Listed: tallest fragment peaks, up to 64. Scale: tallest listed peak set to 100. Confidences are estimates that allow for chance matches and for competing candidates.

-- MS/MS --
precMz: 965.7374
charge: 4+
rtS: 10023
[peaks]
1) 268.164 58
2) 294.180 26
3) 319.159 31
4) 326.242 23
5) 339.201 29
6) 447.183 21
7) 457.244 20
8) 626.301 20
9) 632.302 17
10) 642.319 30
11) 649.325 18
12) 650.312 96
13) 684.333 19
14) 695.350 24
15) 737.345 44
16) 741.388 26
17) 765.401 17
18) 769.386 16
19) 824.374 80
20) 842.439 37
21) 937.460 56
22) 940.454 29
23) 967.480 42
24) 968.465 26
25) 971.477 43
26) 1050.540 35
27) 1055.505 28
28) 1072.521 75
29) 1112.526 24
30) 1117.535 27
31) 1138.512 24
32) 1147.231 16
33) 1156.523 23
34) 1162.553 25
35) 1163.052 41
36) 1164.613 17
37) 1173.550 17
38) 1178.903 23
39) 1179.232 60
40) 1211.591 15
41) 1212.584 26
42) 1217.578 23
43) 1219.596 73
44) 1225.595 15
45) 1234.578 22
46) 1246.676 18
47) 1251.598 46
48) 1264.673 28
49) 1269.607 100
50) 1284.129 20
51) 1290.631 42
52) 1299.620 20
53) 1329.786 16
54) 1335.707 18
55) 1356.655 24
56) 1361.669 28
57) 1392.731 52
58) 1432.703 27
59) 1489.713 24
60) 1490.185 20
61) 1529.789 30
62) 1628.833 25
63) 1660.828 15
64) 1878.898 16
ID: LVLPSPLYHC(+57.02)LGSVGGTMVSMMHGATLLLSSPSFN(+0.98)GK
Estimated confidence: 0.85
Mass error: +0.6 ppm; Backbone bonds with an ion: 16 of 36; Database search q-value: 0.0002; Source protein: Medium-chain acyl-CoA ligase ACSF2, mitochondrial (Acsf2, Q8VCW8); Position in protein: 303-339; Species: Mus musculus; Observed mass: 3858.920 Da
Peak assignments: [(319.159, "y3"), (326.242, "b3"), (447.183, "int(PSFN(+0.98))"), (632.302, "y6-H2O"), (650.312, "y6"), (695.350, "int(PSPLYH)"), (737.345, "y7"), (765.401, "y15^2+"), (824.374, "y8"), (937.460, "y9"), (1050.540, "y10"), (1117.535, "y32^3+"), (1162.553, "y23^2+"), (1163.052, "y23^2+ iso1"), (1178.903, "y34^3+"), (1179.232, "y34^3+ iso1"), (1219.596, "b35^3+"), (1225.595, "b23-H2O^2+"), (1264.673, "y12"), (1335.707, "y13"), (1392.731, "y14"), (1529.789, "y15"), (1660.828, "y16"), (1878.898, "y18")]

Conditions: Species of origin: Mus musculus. Recorded for this sample: genotype: wild type. Cleaved with trypsin. MS instrument: Q Exactive Plus | fragmentation: HCD.